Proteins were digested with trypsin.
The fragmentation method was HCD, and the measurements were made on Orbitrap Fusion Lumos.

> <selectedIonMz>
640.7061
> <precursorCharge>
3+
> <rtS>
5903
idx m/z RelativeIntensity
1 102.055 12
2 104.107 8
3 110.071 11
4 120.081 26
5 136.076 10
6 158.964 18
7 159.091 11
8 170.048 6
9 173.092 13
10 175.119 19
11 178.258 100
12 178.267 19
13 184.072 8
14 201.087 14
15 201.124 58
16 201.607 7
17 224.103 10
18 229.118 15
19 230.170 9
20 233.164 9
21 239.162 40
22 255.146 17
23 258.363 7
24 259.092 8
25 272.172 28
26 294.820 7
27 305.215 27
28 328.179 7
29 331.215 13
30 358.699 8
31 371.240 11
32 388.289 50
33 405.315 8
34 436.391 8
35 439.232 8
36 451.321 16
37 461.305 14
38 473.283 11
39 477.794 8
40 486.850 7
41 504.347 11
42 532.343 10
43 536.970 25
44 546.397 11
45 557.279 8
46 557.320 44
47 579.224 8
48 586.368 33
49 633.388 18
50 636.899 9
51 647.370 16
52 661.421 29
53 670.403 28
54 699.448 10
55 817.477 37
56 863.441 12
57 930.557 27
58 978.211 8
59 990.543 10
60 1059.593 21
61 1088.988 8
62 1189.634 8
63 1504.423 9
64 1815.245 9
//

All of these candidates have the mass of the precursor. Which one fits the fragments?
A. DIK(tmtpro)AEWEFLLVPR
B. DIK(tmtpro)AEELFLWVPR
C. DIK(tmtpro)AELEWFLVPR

Answer: B (DIK(tmtpro)AEELFLWVPR).

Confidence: firm, 99%
Annotated peaks: 175.119 y1 +R | 272.172 y2 +P | 371.240 y3 +V | 557.320 y4 +W | 670.403 y5 +L | 817.477 y6 +F | 930.557 y7 +L | 1059.593 y8 +E | 229.118 b2 +DI | 661.421 b3 +K(tmtpro) | 331.215 b3 2+ | 990.543 b6 +AEE | 255.146 y2-NH3 | 201.124 a2 | 633.388 int K(tmtpro)AE | 102.055 immonium E | 120.081 immonium F | 159.091 immonium W | 305.215 intact tag